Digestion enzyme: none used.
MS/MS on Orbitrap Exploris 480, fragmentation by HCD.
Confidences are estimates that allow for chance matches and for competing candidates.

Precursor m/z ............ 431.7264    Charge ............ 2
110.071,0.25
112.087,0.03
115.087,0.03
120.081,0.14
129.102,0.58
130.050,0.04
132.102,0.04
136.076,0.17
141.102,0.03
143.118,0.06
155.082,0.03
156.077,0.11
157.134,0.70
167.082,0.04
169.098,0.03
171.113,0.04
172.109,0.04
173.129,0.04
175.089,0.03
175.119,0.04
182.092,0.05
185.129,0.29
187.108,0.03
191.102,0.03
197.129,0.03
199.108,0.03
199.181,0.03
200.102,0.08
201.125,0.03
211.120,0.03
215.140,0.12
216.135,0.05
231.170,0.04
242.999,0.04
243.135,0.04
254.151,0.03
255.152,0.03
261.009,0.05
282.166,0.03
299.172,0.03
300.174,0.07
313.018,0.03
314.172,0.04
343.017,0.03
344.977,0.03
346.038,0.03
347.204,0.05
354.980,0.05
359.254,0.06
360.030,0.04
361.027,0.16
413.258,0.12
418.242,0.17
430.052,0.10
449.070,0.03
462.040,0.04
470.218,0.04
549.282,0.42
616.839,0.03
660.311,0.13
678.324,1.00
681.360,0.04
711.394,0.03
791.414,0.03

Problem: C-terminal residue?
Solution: The residue is alanine (A).

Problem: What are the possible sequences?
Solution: ALEMARTA
P(correct): 99%

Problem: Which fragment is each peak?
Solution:
m/z 112.087: R-NH3 immonium
m/z 157.134: a2
m/z 185.129: b2
m/z 191.102: y2
m/z 215.140: internal LE-CO
m/z 243.135: internal LE
m/z 314.172: b3
m/z 347.204: y3
m/z 418.242: y4
m/z 549.282: y5
m/z 660.311: y6-H2O
m/z 678.324: y6
m/z 791.414: y7

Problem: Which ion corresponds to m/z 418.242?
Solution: m/z 418.242 is assigned as y4, that is, the last 4 residues (ARTA), charge 1+.

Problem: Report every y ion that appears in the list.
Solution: y2, y3, y4, y5, y6 and y7.

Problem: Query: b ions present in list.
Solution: b2 and b3.

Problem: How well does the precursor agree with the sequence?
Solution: The deviation from the calculated m/z of 431.7262 is +0.5 ppm.